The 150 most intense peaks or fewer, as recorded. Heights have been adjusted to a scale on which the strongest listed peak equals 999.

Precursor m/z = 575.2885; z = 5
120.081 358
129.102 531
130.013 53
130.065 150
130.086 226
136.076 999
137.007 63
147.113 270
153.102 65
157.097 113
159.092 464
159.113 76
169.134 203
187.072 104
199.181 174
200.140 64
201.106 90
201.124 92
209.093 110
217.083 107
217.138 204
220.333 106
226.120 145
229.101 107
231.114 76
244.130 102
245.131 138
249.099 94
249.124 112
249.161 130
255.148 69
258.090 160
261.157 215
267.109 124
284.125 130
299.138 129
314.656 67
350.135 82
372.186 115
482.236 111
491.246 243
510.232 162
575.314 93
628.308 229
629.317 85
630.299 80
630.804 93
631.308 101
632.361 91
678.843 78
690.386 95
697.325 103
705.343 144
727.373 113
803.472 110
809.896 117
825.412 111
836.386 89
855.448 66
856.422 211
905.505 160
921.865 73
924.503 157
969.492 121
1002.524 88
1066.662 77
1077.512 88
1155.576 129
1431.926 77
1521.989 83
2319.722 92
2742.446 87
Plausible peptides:
* VGSVEHPMLPEHYIQWIEVHTENK: 90%
PTMs: none | Share of listed intensity explained: 51% | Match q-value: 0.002 | Order not shown by the fragments: V1-G2, V4-Q15, T21-E22
Fragment assignments: 129.102 -> a2 | 130.086 -> y1-17 | 136.076 -> Y immonium | 147.113 -> y1 | 157.097 -> b2 | 159.092 -> W immonium | 201.106 -> PM-28 internal | 217.138 -> ML-28 internal | 226.120 -> b3-18 | 229.101 -> PM internal | 244.130 -> b3 | 245.131 -> ML internal | 249.099 -> EH-18 internal | 261.157 -> y2 | 267.109 -> EH internal | 314.656 -> y5^2 | 372.186 -> y3-18 | 491.246 -> y4 | 628.308 -> y5 | 629.317 -> y5+i | 705.343 -> PMLPEH internal | 727.373 -> y6 | 856.422 -> y7 | 969.492 -> y8 | 1155.576 -> y9

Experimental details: Recorded for this sample: organism: Clostridium kluyveri-dominated enrichment culture; material: cell pellet; medium: mineral medium. Protease for the digest: trypsin. Fragmentation was carried out by HCD, with Q Exactive as the instrument.